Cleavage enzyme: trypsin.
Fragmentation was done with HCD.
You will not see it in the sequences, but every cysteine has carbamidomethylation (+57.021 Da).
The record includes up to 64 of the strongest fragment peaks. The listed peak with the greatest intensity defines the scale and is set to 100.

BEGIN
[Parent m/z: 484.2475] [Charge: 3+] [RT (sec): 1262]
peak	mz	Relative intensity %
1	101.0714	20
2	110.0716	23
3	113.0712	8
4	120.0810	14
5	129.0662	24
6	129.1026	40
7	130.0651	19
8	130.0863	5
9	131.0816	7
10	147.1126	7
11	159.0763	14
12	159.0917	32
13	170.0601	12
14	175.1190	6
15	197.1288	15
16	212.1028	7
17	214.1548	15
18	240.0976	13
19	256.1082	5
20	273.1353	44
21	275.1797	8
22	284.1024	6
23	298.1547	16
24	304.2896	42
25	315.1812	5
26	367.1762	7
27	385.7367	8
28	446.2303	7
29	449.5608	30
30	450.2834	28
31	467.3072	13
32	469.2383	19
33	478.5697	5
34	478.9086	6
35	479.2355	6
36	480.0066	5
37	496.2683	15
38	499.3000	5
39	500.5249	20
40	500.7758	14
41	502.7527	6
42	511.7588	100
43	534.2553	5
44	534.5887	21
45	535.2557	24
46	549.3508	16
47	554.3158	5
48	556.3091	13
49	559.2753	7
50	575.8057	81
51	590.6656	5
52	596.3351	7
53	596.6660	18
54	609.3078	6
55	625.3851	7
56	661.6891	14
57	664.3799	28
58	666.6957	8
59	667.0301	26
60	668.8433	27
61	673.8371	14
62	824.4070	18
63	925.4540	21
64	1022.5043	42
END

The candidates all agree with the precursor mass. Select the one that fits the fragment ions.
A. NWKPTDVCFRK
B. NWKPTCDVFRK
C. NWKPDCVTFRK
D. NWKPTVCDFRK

B, that is, NWKPTCDVFRK. Matching the b and y ions to the spectrum gives 8 for A, 11 for B, 7 for C and 8 for D.

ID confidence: near certain
Matched peaks: 120.0810: F immonium; 129.1026: y1-H2O; 130.0863: y1-NH3; 147.1126: y1; 159.0917: W immonium; 273.1353: a2; 275.1797: y4++; 284.1024: b2-NH3; 315.1812: internal WK; 446.2303: y10+++; 450.2834: y3; 478.5697: prec-NH3+++; 478.9086: prec-NH3+++ M+1; 502.7527: y8-H2O++; 511.7588: y8++; 549.3508: y4; 575.8057: y9++; 609.3078: b5-H2O; 664.3799: y5; 668.8433: y10++; 824.4070: y6; 925.4540: y7; 1022.5043: y8